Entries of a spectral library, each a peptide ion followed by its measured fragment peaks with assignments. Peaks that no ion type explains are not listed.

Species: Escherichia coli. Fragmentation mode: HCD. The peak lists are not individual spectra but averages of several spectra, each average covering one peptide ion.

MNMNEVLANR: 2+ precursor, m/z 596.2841
86.097 744 Imm-L/I
104.053 815 Imm-M
175.119 443 y1+
218.096 194 a2+
229.064 300 b2-NH3+
246.091 999 b2+
289.162 139 y2+
343.166 142 NEV internal
360.199 447 y3+
473.283 716 y4+
572.351 604 y5+
701.393 425 y6+
815.437 722 y7+
929.454 123 y8-NH3+
946.477 552 y8+
1060.516 138 y9+
Match probability: 0.99